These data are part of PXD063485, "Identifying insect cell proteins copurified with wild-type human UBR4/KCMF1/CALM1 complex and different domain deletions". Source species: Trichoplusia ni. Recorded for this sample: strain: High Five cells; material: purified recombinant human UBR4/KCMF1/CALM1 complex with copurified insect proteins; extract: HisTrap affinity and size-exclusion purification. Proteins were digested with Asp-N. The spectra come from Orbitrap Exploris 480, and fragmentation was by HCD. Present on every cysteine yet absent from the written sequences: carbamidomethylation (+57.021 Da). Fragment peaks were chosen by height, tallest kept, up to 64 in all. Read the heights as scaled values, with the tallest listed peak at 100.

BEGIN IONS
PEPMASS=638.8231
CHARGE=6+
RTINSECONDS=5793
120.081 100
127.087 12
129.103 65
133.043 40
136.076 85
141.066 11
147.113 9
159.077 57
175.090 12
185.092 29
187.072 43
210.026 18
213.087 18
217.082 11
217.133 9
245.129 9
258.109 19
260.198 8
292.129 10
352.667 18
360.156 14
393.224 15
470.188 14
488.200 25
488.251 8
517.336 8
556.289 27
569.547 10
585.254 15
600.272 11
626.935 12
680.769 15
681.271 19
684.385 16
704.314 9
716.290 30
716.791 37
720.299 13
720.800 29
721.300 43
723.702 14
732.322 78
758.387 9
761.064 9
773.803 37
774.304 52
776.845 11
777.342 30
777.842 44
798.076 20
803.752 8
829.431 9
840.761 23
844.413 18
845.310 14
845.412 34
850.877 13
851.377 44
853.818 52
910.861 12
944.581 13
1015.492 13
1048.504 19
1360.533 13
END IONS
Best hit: DAAMQGKLEALYQQLDDKDEEINQHSQLVEKLK
Probability correct: 90%
Molecular formula: C164H267N45O58S; Monoisotopic mass: 3826.9047 Da; Precursor mass error: -2.6 ppm; Taxon: Trichoplusia ni; Observed mass: 3826.895 Da
Explained peaks:
136.08,Imm-Y
129.10,y_1-H2O
159.08,a_2
187.07,b_2
258.11,b_3
944.58,y_8
1015.49,b_10
147.11,y_1
761.06,y_19^3
803.75,y_20^3
260.20,y_2
517.34,y_4